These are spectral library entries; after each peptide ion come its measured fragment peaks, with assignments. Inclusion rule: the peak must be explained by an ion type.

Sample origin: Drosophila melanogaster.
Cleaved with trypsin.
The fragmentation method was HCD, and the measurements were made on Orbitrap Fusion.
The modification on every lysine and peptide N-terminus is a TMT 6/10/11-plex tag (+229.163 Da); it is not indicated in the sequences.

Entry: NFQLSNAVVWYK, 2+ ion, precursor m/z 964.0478
120.081 | 75 [immonium F]
136.076 | 56 [immonium Y]
159.092 | 67 [immonium W]
230.170 | 999 [whole tag]
273.119 | 33 [internal-SNA]
276.134 | 44 [internal-FQ]
316.218 | 87 [a1]
344.213 | 347 [b1]
372.187 | 41 [internal-SNAV]
376.275 | 577 [y1]
463.286 | 180 [a2]
491.281 | 263 [b2]
539.338 | 406 [y2]
591.345 | 138 [a3]
602.313 | 29 [b3-NH3]
619.339 | 553 [b3]
704.429 | 76 [a4]
725.418 | 505 [y3]
732.424 | 243 [b4]
801.445 | 35 [b5-H2O]
819.456 | 171 [b5]
824.486 | 288 [y4]
905.504 | 43 [a6]
915.487 | 39 [b6-H2O]
916.475 | 35 [b6-NH3]
923.555 | 106 [y5]
933.498 | 289 [b6]
955.532 | 77 [precursor-NH3++]
976.540 | 71 [a7]
987.507 | 42 [b7-NH3]
994.591 | 75 [y6]
1004.535 | 389 [b7]
1075.608 | 43 [a8]
1086.577 | 66 [b8-NH3]
1103.604 | 331 [b8]
1108.633 | 50 [y7]
1185.645 | 49 [b9-NH3]
1195.664 | 99 [y8]
1202.672 | 241 [b9]
1308.750 | 56 [y9]
1388.750 | 43 [b10]
Posterior probability: 99%

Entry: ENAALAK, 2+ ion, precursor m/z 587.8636
230.170 | 999 [whole tag]
257.124 | 45 [internal-NAA]
331.218 | 261 [a1]
359.213 | 416 [b1]
376.276 | 462 [y1]
445.261 | 87 [a2]
447.313 | 453 [y2]
473.256 | 320 [b2]
516.298 | 218 [a3]
544.293 | 386 [b3]
560.397 | 332 [y3]
578.859 | 78 [precursor-H2O++]
579.352 | 199 [precursor-NH3++]
615.330 | 664 [b4]
631.435 | 320 [y4]
700.420 | 86 [a5]
702.472 | 204 [y5]
728.415 | 515 [b5]
799.451 | 315 [b6]
816.515 | 318 [y6]
Posterior probability: 99%

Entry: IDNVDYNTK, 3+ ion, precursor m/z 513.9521
136.076 | 611 [immonium Y]
215.103 | 21 [internal-VD]
216.098 | 16 [internal-NT]
230.162 | 14 [y2-H2O++]
230.171 | 287 [whole tag]
278.114 | 35 [internal-YN]
287.182 | 48 [y3-H2O++]
287.674 | 28 [y3-NH3++]
315.260 | 70 [a1]
343.255 | 141 [b1]
376.276 | 408 [y1]
458.282 | 450 [b2]
459.314 | 60 [y2-H2O]
477.324 | 431 [y2]
544.331 | 114 [a3]
554.315 | 13 [b3-H2O]
555.299 | 28 [b3-NH3]
572.326 | 999 [b3]
573.356 | 120 [y3-H2O]
574.340 | 242 [y3-NH3]
591.368 | 340 [y3]
643.400 | 121 [a4]
671.395 | 159 [b4]
736.422 | 33 [y4-H2O]
737.404 | 81 [y4-NH3]
754.432 | 99 [y4]
769.395 | 36 [b5-NH3]
786.422 | 748 [b5]
851.449 | 17 [y5-H2O]
852.432 | 42 [y5-NH3]
869.459 | 39 [y5]
921.491 | 19 [a6]
949.486 | 36 [b6]
Posterior probability: 99%

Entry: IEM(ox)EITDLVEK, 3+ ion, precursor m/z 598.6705
197.128 | 54 [internal-IT-H2O]
201.123 | 64 [internal-DL-CO]
215.139 | 37 [internal-IT]
217.082 | 57 [internal-TD]
229.118 | 36 [internal-DL]
230.170 | 220 [whole tag]
277.085 | 33 [internal-EM(ox)]
315.259 | 35 [a1]
330.166 | 39 [internal-ITD]
343.254 | 96 [b1]
376.275 | 563 [y1]
472.297 | 189 [b2]
487.308 | 100 [y2-H2O]
505.318 | 999 [y2]
555.334 | 60 [b3-CH4SO]
604.387 | 524 [y3]
619.332 | 210 [b3]
684.377 | 196 [b4-CH4SO]
717.471 | 120 [y4]
720.380 | 88 [a4]
748.375 | 740 [b4]
797.461 | 50 [b5-CH4SO]
832.499 | 102 [y5]
833.463 | 36 [a5]
861.459 | 121 [b5]
933.546 | 126 [y6]
962.508 | 30 [b6]
1013.535 | 235 [b7-CH4SO]
1077.533 | 389 [b7]
1190.617 | 40 [b8]
Posterior probability: 99%

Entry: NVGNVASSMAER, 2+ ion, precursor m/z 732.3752
158.093 | 135 [y1-NH3]
175.119 | 872 [y1]
201.087 | 90 [internal-AE]
230.170 | 853 [whole tag]
271.140 | 81 [internal-VGN]
287.135 | 119 [y2-NH3]
304.161 | 138 [y2]
316.218 | 259 [a1]
344.213 | 999 [b1]
358.172 | 161 [y3-NH3]
375.199 | 85 [y3]
415.286 | 347 [a2]
443.281 | 324 [b2]
489.213 | 52 [y4-NH3]
500.303 | 202 [b3]
506.239 | 91 [y4]
586.351 | 95 [a4]
593.271 | 122 [y5]
614.346 | 777 [b4]
680.303 | 150 [y6]
685.420 | 198 [a5]
713.415 | 458 [b5]
723.372 | 174 [precursor-H2O++]
723.866 | 343 [precursor-NH3++]
751.340 | 289 [y7]
784.452 | 354 [b6]
850.409 | 149 [y8]
853.473 | 91 [b7-H2O]
871.484 | 208 [b7]
930.521 | 66 [a8]
940.505 | 222 [b8-H2O]
947.426 | 74 [y9-NH3]
958.516 | 272 [b8]
964.452 | 126 [y9]
1021.473 | 727 [y10]
1061.561 | 45 [a9]
1071.545 | 58 [b9-H2O]
1089.556 | 111 [b9]
1120.542 | 373 [y11]
1160.593 | 88 [b10]
Posterior probability: 99%

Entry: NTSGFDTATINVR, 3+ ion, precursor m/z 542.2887
120.081 | 603 [immonium F]
145.097 | 55 [internal-TA-CO]
158.093 | 31 [y1-NH3]
171.077 | 35 [internal-TS-H2O]
173.092 | 49 [internal-TA]
175.119 | 176 [y1]
177.103 | 102 [internal-GF-CO]
186.124 | 68 [internal-NV-CO]
187.144 | 99 [internal-TI-CO]
189.087 | 42 [internal-TS]
199.072 | 79 [internal-DT-H2O]
205.098 | 48 [internal-GF]
214.119 | 55 [internal-NV]
215.139 | 37 [internal-TI]
217.082 | 57 [internal-DT]
228.135 | 41 [internal-IN]
230.171 | 116 [whole tag]
257.161 | 53 [y2-NH3]
263.103 | 69 [internal-FD]
274.188 | 60 [y2]
316.219 | 28 [a1]
320.125 | 34 [internal-GFD]
329.182 | 62 [internal-TIN]
344.214 | 157 [b1]
371.204 | 118 [y3-NH3]
388.231 | 272 [y3]
417.267 | 66 [a2]
445.262 | 187 [b2]
501.315 | 314 [y4]
504.299 | 68 [a3]
514.283 | 67 [b3-H2O]
532.294 | 335 [b3]
561.321 | 93 [a4]
571.305 | 111 [b4-H2O]
589.316 | 999 [b4]
602.363 | 719 [y5]
655.390 | 87 [y6-H2O]
673.401 | 364 [y6]
708.390 | 206 [a5]
736.385 | 236 [b5]
756.439 | 68 [y7-H2O]
774.449 | 187 [y7]
851.412 | 407 [b6]
871.466 | 93 [y8-H2O]
889.476 | 107 [y8]
934.450 | 83 [b7-H2O]
952.460 | 38 [b7]
Posterior probability: 99%